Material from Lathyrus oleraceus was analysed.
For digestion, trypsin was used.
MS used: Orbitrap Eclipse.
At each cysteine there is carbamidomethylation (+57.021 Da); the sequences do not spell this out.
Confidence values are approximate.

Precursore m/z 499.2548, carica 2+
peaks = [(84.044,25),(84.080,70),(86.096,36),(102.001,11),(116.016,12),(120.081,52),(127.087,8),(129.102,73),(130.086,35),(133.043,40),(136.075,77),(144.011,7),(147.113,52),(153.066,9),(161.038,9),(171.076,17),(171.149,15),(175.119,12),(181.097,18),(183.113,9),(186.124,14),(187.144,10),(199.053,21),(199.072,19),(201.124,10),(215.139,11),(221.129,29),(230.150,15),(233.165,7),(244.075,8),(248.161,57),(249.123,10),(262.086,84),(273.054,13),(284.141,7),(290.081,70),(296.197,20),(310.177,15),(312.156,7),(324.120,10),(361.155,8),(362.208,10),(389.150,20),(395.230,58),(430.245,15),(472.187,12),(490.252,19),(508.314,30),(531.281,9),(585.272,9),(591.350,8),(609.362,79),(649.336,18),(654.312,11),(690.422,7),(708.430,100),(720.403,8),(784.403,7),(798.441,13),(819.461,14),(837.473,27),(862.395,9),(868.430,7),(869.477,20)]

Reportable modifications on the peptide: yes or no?
No, none.

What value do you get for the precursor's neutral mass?
It comes to 996.495 Da, via (m/z − 1.00728) × 2.

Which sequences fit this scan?
1. CEVTLFTK (near certain)

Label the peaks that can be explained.
708.430 = y6; 262.086 = a2; 609.362 = y5; 129.102 = y1-H2O; 290.081 = b2; 84.080 = immonium K-NH3; 395.230 = y3; 248.161 = y2; 120.081 = immonium F; 147.113 = y1; 133.043 = a1; 86.096 = immonium L/I; 130.086 = y1-NH3; 508.314 = y4; 221.129 = int(FT-CO); 837.473 = y7; 84.044 = immonium E-H2O; 389.150 = b3; 490.252 = precursor-H2O^2; 230.150 = y2-H2O; 819.461 = y7-H2O; 472.187 = b4-H2O; 215.139 = int(TL); 187.144 = int(TL-CO); 362.208 = int(TLF); 201.124 = int(VT); 249.123 = int(FT); 183.113 = int(VT-H2O); 585.272 = b5-H2O; 361.155 = a3; 591.350 = y5-H2O; 690.422 = y6-H2O

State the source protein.
Ribosome-binding factor psrp1 (KIW84_052247, A0A9D4WRL9, Pisum sativum), residues 204 to 211.

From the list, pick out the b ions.
b2 and b3.